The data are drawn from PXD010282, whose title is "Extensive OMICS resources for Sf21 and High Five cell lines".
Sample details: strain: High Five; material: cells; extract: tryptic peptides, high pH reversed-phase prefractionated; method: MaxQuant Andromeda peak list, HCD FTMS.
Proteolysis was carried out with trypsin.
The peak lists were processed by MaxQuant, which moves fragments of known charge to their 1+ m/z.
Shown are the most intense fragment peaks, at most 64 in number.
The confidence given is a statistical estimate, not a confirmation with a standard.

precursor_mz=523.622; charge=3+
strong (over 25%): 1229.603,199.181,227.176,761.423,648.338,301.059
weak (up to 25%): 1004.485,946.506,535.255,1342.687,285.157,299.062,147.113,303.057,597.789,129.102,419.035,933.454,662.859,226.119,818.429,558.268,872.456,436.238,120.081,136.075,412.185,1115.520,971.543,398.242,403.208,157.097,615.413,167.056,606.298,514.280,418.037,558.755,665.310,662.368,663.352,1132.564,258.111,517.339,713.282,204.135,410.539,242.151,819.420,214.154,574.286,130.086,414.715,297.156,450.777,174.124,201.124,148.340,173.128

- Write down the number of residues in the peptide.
  Residues: 14.

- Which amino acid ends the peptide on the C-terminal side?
  It is lysine (K).

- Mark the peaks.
  129.102 (y1-18) | 130.086 (y1-17) | 147.113 (y1) | 199.181 (a2) | 226.119 (int PQ) | 227.176 (b2) | 297.156 (int PQA) | 410.539 (y11^3) | 412.185 (int PQAD) | 517.339 (y4) | 558.268 (y10-17^2) | 606.298 (y11-18^2) | 818.429 (y7) | 933.454 (y8) | 1004.485 (y9) | 1115.520 (y10-17) | 1229.603 (y11) | 1342.687 (y12)

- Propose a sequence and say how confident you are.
  LLIPQADGEDELKK (confident)